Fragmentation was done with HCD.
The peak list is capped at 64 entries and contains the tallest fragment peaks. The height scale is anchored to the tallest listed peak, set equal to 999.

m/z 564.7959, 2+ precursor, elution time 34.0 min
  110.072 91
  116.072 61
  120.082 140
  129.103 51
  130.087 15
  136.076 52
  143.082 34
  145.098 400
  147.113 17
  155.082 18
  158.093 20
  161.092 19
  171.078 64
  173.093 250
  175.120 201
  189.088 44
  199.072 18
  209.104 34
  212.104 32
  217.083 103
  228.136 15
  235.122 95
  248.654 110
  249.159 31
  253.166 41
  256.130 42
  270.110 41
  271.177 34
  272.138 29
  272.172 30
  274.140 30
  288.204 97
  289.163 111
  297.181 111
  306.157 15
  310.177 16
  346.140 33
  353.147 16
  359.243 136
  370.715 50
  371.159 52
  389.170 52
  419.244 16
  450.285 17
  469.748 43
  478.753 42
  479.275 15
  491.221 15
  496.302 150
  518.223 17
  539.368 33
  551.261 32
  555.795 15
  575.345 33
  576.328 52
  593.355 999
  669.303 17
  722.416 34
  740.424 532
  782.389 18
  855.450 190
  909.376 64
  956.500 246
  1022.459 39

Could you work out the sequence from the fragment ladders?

For the precursor at m/z 564.7959 in charge state 2+, the neutral mass is 1127.577 Da.

y series | from C-terminus | start H2O + H+ (19.018):
y1 175.120: +156.102 = R
y2 288.204: +113.084 = L/I
y3 359.243: +71.039 = A
y4 496.302: +137.059 = H
y5 593.355: +97.053 = P
y6 740.424: +147.069 = F
y7 855.450: +115.026 = D
y8 956.500: +101.050 = T
Spacing between the final y ion and MH+: 172.08 = maybe A + T; order not shown

b ions: N-terminus first, starting mass one proton (1.007):
b2 173.093: +172.086 = maybe A + T; order not shown
b3 274.140: +101.047 = T
b4 389.170: +115.030 = D

Combined: (172.086 Da)TDFPHALR. These steps give only the mass of each gap. L = Leu or Ile.

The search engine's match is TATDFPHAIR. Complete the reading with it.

The gap of 172.086 is TA, calculated 172.085.
Its calculated mass is 1127.572 Da, and the precursor gives 1127.577.

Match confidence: 0.99
What each peak is:
175.120,y1
288.204,y2
359.243,y3
496.302,y4
593.355,y5
297.181,y5++
740.424,y6
370.715,y6++
855.450,y7
956.500,y8
478.753,y8++
173.093,b2
274.140,b3
389.170,b4
158.093,y1-NH3
271.177,y2-NH3
479.275,y4-NH3
576.328,y5-NH3
469.748,y8-H2O++
155.082,b2-H2O
256.130,b3-H2O
371.159,b4-H2O
518.223,b5-H2O
145.098,a2
555.795,p-H2O++
189.088,internal TD-CO
199.072,internal TD-H2O
209.104,internal HA
217.083,internal TD
235.122,internal PH
306.157,internal PHA
419.244,internal PHAI
110.072,immonium H
120.082,immonium F